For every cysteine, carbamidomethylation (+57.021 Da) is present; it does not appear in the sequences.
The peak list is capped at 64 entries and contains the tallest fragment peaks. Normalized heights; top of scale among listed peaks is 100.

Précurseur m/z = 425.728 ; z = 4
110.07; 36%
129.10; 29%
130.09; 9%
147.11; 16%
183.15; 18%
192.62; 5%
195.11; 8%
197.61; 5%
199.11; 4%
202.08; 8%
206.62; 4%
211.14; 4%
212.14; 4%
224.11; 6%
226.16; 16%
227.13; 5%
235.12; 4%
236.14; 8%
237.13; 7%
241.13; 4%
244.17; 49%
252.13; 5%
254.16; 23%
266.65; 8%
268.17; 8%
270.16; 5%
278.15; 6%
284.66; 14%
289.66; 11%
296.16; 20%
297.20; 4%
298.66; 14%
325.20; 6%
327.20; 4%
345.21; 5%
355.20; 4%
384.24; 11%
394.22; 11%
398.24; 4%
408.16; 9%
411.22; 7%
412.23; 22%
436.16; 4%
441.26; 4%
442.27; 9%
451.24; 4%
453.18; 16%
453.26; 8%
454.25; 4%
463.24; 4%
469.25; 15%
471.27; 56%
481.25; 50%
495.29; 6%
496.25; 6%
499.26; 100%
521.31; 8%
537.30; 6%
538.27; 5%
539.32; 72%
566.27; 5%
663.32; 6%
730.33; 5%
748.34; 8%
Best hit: PRASSPLSNNHPPTPK
Confidence in the match: near certain, 99%
Modified residues: none | Elemental formula: C73H118N24O23 | Calculated mass: 1698.8802 Da | Share of listed intensity explained: 81% | Backbone bonds with an ion: 11 of 15 | Neutral mass: 1698.883 Da
Explained peaks:
110.07 → immonium H
129.10 → y1-H2O
130.09 → y1-NH3
147.11 → y1
183.15 → internal-PL-CO
195.11 → internal-PP
197.61 → b4-H2O++
199.11 → internal-PT
202.08 → internal-SN
206.62 → b4++
211.14 → internal-PL
226.16 → y2-H2O
235.12 → internal-HP
237.13 → b2-NH3
241.13 → b5-H2O++
244.17 → y2
254.16 → b2
270.16 → y5++
278.15 → internal-PPT-H2O
289.66 → b6-H2O++
296.16 → internal-PPT
297.20 → a3
298.66 → b6++
325.20 → b3
327.20 → y3-H2O
345.21 → y3
355.20 → b7++
384.24 → a4
394.22 → b4-H2O
412.23 → b4
442.27 → y4
453.18 → internal-SNNH
471.27 → a5
481.25 → b5-H2O
496.25 → y9++
499.26 → b5
521.31 → y5-H2O
539.32 → y5
663.32 → internal-PLSNNH

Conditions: Conditions of this sample: run type: standard. Fragmentation technique: HCD. Origin: chemical peptide synthesis.